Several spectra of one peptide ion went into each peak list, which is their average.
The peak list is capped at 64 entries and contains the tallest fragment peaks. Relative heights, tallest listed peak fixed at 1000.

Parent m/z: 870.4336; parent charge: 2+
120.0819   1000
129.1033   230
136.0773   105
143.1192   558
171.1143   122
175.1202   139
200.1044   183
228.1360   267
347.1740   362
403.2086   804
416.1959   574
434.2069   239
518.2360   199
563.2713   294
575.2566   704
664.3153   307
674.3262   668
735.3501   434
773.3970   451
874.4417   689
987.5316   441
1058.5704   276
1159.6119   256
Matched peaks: 175.12 [y1], 403.21 [y4], 518.24 [y5], 575.26 [y6], 674.33 [y7], 773.40 [y8], 874.44 [y9], 987.53 [y10], 1058.57 [y11], 1159.61 [y12], 120.08 [Imm-F]
Rank 1: IFS(+86.00)FTALTVVGDGNGR (firm)
Modifications: malonylation on S3; Monoisotopic mass: 1738.8526 Da; Share of listed intensity explained: 60%; Bond coverage: 10 of 15; From protein: Small ribosomal subunit protein uS5 (rpsE, P0A7W1); Residues: 30-45

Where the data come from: Derived from Escherichia coli. The technique used to fragment the peptides was HCD.